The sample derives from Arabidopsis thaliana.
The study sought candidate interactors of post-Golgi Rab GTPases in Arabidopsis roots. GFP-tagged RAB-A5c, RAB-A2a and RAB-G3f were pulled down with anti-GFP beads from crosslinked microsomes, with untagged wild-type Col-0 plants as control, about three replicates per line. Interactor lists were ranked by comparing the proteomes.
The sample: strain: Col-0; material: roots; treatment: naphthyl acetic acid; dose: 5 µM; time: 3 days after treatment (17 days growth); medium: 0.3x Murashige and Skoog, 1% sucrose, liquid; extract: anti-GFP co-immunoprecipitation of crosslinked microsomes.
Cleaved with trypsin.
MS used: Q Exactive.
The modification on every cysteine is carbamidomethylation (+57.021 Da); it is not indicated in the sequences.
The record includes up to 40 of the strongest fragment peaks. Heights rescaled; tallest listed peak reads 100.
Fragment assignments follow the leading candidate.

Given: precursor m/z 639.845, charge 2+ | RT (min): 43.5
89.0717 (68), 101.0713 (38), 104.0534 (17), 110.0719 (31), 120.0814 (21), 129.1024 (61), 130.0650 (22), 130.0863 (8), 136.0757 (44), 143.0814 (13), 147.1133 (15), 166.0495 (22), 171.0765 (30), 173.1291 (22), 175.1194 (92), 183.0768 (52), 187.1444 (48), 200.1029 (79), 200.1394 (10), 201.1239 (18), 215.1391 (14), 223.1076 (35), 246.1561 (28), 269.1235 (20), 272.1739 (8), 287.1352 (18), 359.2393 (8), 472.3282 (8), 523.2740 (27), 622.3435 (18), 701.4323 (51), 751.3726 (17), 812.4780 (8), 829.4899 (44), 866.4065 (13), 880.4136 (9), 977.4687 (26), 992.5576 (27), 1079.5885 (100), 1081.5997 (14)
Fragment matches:
- imm. Q, 101.0713
- imm. Y, 136.0757
- y1, 175.1194
- b2-NH3, 183.0768
- b2, 200.1029
- y2, 246.1561
- b3-H2O, 269.1235
- b3, 287.1352
- y3, 359.2393
- y4, 472.3282
- y6, 701.4323
- y7, 829.4899
- y8, 992.5576
- y9, 1079.5885
Likeliest peptide: AQSYQTQLIAR (99%)
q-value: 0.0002; Order not fixed by the main ion series: A1-Q2, T6-Q7